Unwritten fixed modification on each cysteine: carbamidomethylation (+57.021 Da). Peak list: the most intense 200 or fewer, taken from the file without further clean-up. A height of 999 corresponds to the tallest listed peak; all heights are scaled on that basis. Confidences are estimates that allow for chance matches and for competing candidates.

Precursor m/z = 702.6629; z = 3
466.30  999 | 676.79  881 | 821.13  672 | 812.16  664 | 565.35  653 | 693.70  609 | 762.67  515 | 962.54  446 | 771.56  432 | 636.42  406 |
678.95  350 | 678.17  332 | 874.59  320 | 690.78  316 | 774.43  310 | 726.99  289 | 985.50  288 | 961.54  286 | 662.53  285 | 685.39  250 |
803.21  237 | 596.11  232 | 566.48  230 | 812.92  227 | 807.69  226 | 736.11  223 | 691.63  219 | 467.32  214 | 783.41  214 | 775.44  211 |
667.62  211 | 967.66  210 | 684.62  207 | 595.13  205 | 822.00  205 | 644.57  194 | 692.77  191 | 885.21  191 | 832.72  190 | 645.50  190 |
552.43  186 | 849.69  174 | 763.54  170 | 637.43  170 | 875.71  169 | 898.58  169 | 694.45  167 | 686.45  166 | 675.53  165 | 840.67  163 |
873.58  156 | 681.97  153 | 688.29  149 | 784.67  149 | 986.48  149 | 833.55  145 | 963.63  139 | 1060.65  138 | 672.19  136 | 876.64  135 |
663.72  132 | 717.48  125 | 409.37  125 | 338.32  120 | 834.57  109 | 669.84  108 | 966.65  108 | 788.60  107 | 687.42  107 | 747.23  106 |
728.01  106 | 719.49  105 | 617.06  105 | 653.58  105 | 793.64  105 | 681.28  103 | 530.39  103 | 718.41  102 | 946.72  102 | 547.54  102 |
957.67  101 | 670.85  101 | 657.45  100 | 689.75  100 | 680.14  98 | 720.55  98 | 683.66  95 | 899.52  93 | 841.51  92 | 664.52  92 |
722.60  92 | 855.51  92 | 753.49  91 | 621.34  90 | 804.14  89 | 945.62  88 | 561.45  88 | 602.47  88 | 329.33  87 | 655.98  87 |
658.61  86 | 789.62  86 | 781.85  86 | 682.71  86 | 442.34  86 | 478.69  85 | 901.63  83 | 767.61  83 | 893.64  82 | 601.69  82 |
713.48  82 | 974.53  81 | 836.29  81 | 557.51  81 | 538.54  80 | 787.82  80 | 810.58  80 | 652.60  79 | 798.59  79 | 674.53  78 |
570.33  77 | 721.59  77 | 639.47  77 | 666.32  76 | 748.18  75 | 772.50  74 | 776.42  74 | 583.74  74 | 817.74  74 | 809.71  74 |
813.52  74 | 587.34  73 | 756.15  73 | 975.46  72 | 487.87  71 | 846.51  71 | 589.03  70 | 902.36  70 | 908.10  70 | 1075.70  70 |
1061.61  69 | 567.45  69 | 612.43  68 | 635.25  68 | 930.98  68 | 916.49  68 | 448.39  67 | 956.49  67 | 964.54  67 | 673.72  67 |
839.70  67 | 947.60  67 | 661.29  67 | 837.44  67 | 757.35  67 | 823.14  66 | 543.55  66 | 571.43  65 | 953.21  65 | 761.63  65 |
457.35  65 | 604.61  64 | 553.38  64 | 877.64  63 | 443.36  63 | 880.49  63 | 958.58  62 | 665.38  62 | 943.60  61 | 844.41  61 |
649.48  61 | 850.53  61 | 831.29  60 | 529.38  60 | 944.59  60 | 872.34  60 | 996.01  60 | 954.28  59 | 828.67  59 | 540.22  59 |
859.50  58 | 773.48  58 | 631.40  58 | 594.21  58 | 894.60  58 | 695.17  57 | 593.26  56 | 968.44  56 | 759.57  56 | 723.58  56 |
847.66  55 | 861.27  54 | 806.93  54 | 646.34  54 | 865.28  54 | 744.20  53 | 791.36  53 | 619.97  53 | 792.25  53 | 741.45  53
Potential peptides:
- TAKDLDDNTFSDFAVGAYR | 0.99
Theoretical neutral mass: 2104.9702 Da
Matched intensity: 26%
Backbone bonds with an ion: 13 of 18
Protein match: Uncharacterized protein (A0A8W8M7A8)
Taxon: Magallana gigas
Precursor neutral mass: 2104.967 Da
Stretches of unproven order: T1-A2, K3-L5, D6-N8
Assignments:
y2: 338.32
y3: 409.37
y4: 466.30
y4 13C: 467.32
b5: 529.38
b10++: 561.45
y5: 565.35
y5 13C: 566.48
y6: 636.42
y6 13C: 637.43
b12++: 662.53
b13++: 736.11
b14++: 771.56
y7: 783.41
b15-H2O++: 812.16
b15++: 821.13
b16++: 849.69
b8: 873.58
b17++: 885.21
y8: 898.58
y8 13C: 899.52
b18++: 966.65
y17++: 967.66
b9: 974.53
y9: 985.50
y9 13C: 986.48

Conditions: The sample was sourced from Magallana gigas. Sample conditions: material: gill mitochondria; extract: phosphoprotein-enriched mitochondrial proteins. Peptides were generated by digestion with trypsin. Fragment m/z values are accurate only to about 0.5.